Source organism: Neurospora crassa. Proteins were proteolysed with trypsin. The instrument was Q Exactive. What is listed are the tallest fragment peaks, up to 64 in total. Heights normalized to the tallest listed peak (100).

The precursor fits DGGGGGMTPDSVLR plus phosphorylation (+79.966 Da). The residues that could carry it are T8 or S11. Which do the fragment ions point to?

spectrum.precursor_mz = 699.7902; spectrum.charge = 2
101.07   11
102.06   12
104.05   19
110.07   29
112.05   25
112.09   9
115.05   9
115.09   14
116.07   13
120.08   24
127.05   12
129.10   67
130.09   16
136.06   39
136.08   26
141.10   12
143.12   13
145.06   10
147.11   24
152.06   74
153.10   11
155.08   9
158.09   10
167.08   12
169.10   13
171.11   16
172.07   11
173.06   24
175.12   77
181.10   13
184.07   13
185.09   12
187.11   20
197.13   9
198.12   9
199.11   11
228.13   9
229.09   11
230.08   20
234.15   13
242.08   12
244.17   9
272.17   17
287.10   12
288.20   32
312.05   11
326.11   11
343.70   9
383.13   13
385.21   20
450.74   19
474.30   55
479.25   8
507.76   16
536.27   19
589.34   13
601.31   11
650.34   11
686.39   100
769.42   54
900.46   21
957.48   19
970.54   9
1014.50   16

The signal assigned to y4 at 474.30 and y6 at 686.39 is compatible with T8 and not with S11. With the modification at T8, the peptide reads DGGGGGMT[Phospho]PDSVLR.

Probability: 0.99
Identified fragments: 175.12 = y1; 288.20 = y2; 474.30 = y4; 686.39 = y6; 173.06 = b2; 230.08 = b3; 287.10 = b4; 158.09 = y1-NH3; 769.42 = y7-H3PO4; 385.21 = y7-H3PO4++; 900.46 = y8-H3PO4; 450.74 = y8-H3PO4++; 957.48 = y9-H3PO4; 479.25 = y9-H3PO4++; 1014.50 = y10-H3PO4; 507.76 = y10-H3PO4++; 536.27 = y11-H3PO4++; 326.11 = b5-H2O; 383.13 = b6-H2O; 145.06 = a2; 115.05 = internal GG; 169.10 = internal SV-H2O; 172.07 = internal GGG; 187.11 = internal SV; 229.09 = internal GGGG; 104.05 = M immonium; 112.09 = R-NH3 immonium